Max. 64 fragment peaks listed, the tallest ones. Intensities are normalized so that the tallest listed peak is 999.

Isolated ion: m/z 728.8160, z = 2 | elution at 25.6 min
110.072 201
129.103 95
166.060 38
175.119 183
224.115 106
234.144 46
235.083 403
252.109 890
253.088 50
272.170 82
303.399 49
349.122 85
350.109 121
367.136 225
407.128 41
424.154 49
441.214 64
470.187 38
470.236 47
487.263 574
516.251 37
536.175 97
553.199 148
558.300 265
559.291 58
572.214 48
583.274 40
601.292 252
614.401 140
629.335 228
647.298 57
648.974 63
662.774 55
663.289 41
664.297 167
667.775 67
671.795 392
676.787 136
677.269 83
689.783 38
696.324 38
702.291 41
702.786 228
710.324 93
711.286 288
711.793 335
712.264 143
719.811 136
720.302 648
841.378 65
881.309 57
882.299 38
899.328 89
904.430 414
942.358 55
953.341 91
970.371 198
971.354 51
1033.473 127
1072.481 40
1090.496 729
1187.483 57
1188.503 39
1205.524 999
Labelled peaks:
| m/z | ion |
|---|---|
| 175.12 | y1 +R |
| 487.26 | y4 +PTN |
| 558.30 | y5 +A |
| 629.34 | y6 +A |
| 904.43 | y8 +C(pam)T |
| 1033.47 | y9 +E |
| 1090.50 | y10 +G |
| 1205.52 | y11 +D |
| 671.80 | y12^2+ +H |
| 252.11 | b2 +NH |
| 367.14 | b3 +D |
| 424.15 | b4 +G |
| 553.20 | b5 +E |
| 899.33 | b8 +C(pam)TA |
| 970.37 | b9 +A |
| 470.24 | y4-NH3 |
| 1072.48 | y10-H2O |
| 1188.50 | y11-NH3 |
| 235.08 | b2-NH3 |
| 349.12 | b3-H2O |
| 350.11 | b3-NH3 |
| 407.13 | b4-NH3 |
| 536.18 | b5-NH3 |
| 882.30 | b8-NH3 |
| 953.34 | b9-NH3 |
| 224.12 | a2 |
| 719.81 | prec-H2O^2+ |
| 720.30 | prec-NH3^2+ |
| 110.07 | H immonium |
Peptide: NHDGEC(pam)TAAPTNR, likely

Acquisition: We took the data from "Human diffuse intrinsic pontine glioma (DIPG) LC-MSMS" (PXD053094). Biological source: Homo sapiens. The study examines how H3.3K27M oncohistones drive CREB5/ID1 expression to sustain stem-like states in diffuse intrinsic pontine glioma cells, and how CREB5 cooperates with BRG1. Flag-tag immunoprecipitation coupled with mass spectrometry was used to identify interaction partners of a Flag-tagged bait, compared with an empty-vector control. Digestion was done with trypsin. Fragment spectra were generated by HCD and measured on Q Exactive HF.